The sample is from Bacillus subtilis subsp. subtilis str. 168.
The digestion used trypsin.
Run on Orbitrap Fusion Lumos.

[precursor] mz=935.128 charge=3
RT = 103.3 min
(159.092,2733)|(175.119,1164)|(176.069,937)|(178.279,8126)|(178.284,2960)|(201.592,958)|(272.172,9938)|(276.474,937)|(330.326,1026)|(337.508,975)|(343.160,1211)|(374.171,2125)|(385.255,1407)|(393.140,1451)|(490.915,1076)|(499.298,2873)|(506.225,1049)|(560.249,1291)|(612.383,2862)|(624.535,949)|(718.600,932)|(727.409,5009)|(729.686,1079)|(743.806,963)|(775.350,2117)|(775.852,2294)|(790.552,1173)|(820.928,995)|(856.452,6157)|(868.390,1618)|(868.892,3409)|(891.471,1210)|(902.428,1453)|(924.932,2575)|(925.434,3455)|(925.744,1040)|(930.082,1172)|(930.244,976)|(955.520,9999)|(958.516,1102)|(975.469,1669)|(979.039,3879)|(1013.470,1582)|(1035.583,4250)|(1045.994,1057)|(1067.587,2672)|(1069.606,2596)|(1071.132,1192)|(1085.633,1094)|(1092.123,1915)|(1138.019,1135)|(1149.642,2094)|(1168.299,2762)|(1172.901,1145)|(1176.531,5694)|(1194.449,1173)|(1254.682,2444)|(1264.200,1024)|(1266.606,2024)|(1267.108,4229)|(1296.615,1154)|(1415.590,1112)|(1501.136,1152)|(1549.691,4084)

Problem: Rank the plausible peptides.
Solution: VLDAFSHQDYPFEWLVEDLNIPR
Estimated confidence: 99%

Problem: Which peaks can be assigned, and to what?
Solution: 955.520: y8, 272.172: y2, 856.452: y7, 1176.531: b10, 727.409: y6, 1267.108: b21^2+i, 1549.691: b13, 925.434: b15^2+i, 499.298: y4, 612.383: y5, 159.092: W immonium, 924.932: b15^2, 1254.682: y10, 775.852: b13^2+i, 374.171: internal PFE, 775.350: b13^2, 1266.606: b21^2, 868.390: b14^2, 1013.470: b9, 385.255: y3, 560.249: internal PFEW, 343.160: internal DLN, 175.119: y1

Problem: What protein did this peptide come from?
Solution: Surfactin synthase subunit 1 (srfAA, P27206), residues 1362 to 1384.

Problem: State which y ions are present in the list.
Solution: y1, y2, y3, y4, y5, y6, y7, y8 and y10.